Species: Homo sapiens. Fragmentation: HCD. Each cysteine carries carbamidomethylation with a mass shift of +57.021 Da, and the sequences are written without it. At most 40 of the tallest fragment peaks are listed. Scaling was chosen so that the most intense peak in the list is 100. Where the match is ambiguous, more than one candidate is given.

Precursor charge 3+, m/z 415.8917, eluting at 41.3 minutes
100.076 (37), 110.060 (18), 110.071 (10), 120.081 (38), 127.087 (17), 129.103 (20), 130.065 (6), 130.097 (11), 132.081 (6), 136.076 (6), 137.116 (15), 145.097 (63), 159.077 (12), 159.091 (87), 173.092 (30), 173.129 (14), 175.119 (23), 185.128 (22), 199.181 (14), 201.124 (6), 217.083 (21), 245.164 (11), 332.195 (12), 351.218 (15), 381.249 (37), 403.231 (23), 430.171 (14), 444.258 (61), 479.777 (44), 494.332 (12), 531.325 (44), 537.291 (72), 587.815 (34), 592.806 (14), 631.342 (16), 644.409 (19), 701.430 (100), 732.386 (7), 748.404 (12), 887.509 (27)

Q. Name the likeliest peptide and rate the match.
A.
1. ATDAWGIKVER | 0.99

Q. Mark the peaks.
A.
701.430 → y6
159.091 → W immonium
537.291 → y9(2+)
145.097 → a2
444.258 → y7(2+)
531.325 → y4
479.777 → y8(2+)
587.815 → y10(2+)
173.092 → b2
887.509 → y7
403.231 → y3
175.119 → y1
217.083 → internal TD
644.409 → y5
351.218 → y6(2+)
430.171 → internal DAWG